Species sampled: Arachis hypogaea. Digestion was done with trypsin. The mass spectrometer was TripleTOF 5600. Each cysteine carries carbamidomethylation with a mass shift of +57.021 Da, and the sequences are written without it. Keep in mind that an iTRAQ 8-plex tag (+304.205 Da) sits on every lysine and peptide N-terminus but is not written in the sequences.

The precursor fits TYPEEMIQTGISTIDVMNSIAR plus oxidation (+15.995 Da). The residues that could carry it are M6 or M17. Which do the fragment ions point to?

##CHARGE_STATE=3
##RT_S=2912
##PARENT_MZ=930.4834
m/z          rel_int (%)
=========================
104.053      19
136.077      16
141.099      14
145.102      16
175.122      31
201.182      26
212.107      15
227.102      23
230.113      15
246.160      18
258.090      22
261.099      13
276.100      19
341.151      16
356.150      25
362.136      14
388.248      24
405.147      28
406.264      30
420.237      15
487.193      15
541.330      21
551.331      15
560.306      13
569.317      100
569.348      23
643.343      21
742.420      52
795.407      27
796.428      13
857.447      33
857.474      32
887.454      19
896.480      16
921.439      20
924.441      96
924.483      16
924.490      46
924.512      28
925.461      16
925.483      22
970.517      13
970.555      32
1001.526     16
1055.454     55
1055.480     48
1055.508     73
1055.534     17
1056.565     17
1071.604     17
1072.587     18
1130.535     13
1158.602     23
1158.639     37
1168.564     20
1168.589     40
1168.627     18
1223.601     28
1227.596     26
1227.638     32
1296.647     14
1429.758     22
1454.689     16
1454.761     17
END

The modification is located at M17, i.e. TYPEEMIQTGISTIDVM[Oxidation]NSIAR. Compatible with y8 at 921.439, b6 at 1055.508 and b7 at 1168.589: M17. Not compatible: M6.

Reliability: secure
Labelled peaks: 175.122 is y1 | 246.160 is y2 | 560.306 is y5 | 921.439 is y8 | 406.264 is b1 | 569.317 is b2 | 795.407 is b4 | 1055.508 is b6 | 1168.589 is b7 | 1296.647 is b8 | 1454.689 is b10 | 742.420 is y7-CH4SO | 857.447 is y8-CH4SO | 1429.758 is y14-CH4SO | 541.330 is a2 | 924.483 is p-H2O(3+) | 362.136 is int. DVM[Oxidation] | 104.053 is immonium M | 136.077 is immonium Y